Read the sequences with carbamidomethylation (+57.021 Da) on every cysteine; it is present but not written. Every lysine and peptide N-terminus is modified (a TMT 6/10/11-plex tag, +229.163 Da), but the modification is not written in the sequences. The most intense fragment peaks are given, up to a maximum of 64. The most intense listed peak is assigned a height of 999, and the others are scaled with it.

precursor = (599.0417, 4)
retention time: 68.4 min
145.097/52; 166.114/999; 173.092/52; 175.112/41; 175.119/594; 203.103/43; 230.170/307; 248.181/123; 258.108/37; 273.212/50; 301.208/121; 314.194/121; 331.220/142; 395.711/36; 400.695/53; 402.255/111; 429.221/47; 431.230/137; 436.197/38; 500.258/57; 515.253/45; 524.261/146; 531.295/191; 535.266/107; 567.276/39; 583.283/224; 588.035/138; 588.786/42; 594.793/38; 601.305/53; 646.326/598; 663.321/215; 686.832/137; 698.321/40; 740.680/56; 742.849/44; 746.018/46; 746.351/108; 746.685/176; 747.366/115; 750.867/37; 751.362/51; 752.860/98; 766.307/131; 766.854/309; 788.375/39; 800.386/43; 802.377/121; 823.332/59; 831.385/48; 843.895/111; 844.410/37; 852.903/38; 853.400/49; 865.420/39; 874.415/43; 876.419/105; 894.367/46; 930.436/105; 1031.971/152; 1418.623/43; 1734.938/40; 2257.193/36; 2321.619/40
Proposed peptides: {"ATEDTEQGREGEATATADRR": 0.99}
Mods: only the fixed ones | Formula: C91[13C]4H158N31[15N]O40 | Theoretical neutral mass: 2392.1418 Da | Mass error: -1.7 ppm | Bond coverage: 13 of 19 | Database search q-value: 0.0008 | Stretches of unproven order: Q7-R9, G11-E12, A15-D18
Labelled peaks:
y1	175.119
y2	331.220
y2++	166.114
y7++	395.711
y8++	431.230
y10++	524.261
y11++	588.786
y16++	874.415
y16+++	583.283
y19+++	698.321
b1	301.208
b2	402.255
b3	531.295
b4	646.326
b5	747.366
b6	876.419
b12++	766.854
b13++	802.377
b14++	852.903
b18++	1031.971
y2-NH3	314.194
y3-NH3	429.221
y4-NH3	500.258
y5-NH3	601.305
y10-H2O++	515.253
y13-NH3++	686.832
y14-NH3++	750.867
y16-H2O++	865.420
b14-H2O++	843.895
b16-NH3++	930.436
a1	273.212
prec-NH3++++	594.793
AT-CO internal	145.097
AT internal	173.092
EQ internal	258.108
cleaved tag	230.170
b14++ iso1	853.400

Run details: Sample from Homo sapiens. Sample details: material: lung tissue; clinical group: never-smoker lung adenocarcinoma without EGFR or ALK alteration; extract: tryptic peptides, high-pH reversed-phase fraction, global proteome; fraction: 10. Digested with trypsin. Acquisition: HCD on Q Exactive.